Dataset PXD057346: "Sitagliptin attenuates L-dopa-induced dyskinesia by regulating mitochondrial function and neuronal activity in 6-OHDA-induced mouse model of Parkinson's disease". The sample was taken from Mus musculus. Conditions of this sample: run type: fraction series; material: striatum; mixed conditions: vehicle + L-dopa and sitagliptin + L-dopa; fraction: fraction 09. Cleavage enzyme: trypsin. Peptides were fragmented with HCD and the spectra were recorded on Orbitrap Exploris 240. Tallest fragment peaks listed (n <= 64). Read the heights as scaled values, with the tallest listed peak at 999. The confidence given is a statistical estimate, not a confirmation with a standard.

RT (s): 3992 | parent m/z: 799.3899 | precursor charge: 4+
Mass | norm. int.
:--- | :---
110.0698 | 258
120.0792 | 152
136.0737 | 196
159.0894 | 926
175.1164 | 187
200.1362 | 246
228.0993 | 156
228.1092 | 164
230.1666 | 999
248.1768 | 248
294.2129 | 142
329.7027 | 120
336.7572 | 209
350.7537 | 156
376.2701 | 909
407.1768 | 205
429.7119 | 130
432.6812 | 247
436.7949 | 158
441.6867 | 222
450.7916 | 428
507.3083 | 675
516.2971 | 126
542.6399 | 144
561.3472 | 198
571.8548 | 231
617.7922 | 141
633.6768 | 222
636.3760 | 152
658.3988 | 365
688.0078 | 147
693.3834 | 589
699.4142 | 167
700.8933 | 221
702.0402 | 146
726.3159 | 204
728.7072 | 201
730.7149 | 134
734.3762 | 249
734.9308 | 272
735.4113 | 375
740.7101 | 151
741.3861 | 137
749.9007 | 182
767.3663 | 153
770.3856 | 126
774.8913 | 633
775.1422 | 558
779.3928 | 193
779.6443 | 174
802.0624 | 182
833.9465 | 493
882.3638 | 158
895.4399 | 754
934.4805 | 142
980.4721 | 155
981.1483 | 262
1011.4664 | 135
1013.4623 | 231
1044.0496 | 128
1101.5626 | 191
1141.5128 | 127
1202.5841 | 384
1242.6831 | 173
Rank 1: (tmt)-DHEDSSLQWSNPAQQTLYFGEK(tmt)R, 0.90
Molecular formula: C135[13C]8H214N36[15N]2O45
Calculated monoisotopic mass: 3193.5834 Da
Bond coverage: 9 of 22
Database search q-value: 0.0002
Protein match: Cell adhesion molecule 3 (Cadm3, Q99N28)
Precursor neutral mass: 3193.530 Da
Residues the ladder does not order: D1-D4, S6-L7, S10-N11, P12-A13, T16-K22
Identified fragments:
110.0698 H immonium
120.0792 F immonium
136.0737 Y immonium
159.0894 W immonium
175.1164 y1+
230.1666 intact tag
407.1768 b5++
441.6867 b6-H2O++
726.3159 b4+
741.3861 y10-NH3++
749.9007 y10++
833.9465 y12++
882.3638 b6-H2O+
934.4805 y14++
1013.4623 b7+
1141.5128 b8+
1242.6831 y8+